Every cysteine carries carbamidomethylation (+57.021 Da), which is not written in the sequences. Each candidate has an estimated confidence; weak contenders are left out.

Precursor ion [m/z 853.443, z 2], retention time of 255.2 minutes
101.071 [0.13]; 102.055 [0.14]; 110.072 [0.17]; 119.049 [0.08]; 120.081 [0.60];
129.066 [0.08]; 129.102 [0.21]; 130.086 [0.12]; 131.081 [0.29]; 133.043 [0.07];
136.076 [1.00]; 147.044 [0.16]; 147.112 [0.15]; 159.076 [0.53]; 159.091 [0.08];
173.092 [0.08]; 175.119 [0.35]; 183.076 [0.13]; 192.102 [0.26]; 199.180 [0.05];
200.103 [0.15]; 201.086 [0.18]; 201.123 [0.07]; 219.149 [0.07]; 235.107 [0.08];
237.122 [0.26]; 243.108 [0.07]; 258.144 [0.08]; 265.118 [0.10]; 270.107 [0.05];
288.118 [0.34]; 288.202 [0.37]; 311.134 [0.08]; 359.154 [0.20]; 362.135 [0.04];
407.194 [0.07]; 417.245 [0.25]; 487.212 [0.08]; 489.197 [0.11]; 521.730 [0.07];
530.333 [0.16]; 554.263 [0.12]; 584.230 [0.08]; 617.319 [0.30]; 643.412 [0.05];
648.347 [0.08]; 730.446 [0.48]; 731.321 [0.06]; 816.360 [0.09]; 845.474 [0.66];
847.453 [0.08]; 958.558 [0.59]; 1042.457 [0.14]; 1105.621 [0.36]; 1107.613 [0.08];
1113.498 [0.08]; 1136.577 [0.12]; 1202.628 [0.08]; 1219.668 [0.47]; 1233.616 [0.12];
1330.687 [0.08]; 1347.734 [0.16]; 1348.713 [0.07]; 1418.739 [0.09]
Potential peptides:
1) SAEAQNFIDSLIELR - 99%
Elemental formula: C74H120N20O26 | Monoisotopic mass: 1704.8683 Da | Intensity explained: 60% | Bonds covered: 13 of 14 | Protein: Dynein regulatory complex protein 10 (IQCD, Q96DY2) | Protein positions: 177-191 | Stretches of unproven order: S1-A2
Labelled peaks:
101.07 → Q immonium
102.06 → E immonium
120.08 → F immonium
131.08 → a2
159.08 → b2
173.09 → int AE-CO
175.12 → y1
183.08 → int AE-H2O
200.10 → int AQ
201.09 → int AE
201.12 → int SL
243.11 → int QN
270.11 → b3-H2O
288.12 → b3
288.20 → y2
359.15 → b4
417.25 → y3
487.21 → b5
530.33 → y4
584.23 → b6-NH3
643.41 → y5
730.45 → y6
845.47 → y7
958.56 → y8
1105.62 → y9
1202.63 → y10-NH3
1219.67 → y10
1330.69 → y11-NH3
1347.73 → y11

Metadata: Material from Homo sapiens was analysed. Sample conditions: material: ejaculated spermatozoa. Digestion enzyme: trypsin. The method of fragmentation was HCD.